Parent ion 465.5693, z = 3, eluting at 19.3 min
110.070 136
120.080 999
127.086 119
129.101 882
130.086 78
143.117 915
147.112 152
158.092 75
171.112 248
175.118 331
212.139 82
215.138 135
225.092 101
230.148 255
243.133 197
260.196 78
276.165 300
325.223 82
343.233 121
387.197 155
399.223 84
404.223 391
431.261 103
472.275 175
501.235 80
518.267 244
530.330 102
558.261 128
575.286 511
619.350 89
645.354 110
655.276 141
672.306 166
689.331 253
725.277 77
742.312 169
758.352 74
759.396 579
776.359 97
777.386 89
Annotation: y1 = 175.12, y2 = 276.17, y3 = 404.22, y4 = 518.27, y5 = 575.29, y6 = 689.33, y7 = 776.36, b2 = 230.15, b3 = 343.23, b4 = 472.28, b5 = 619.35, y1-NH3 = 158.09, y3-NH3 = 387.20, y4-NH3 = 501.24, y5-NH3 = 558.26, y6-NH3 = 672.31, y7-H2O = 758.35, b2-H2O = 212.14, b3-H2O = 325.22, internal IE-CO = 215.14, internal IE = 243.13, immonium F = 120.08
Best match: TKIEFSNGNQTR
Confidence: high
Modifications: none | Calculated monoisotopic mass: 1393.6950 Da | Explained intensity: 54% | Neutral mass: 1393.686 Da

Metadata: The enzyme used for digestion was trypsin. Acquisition: HCD on Orbitrap Exploris 480.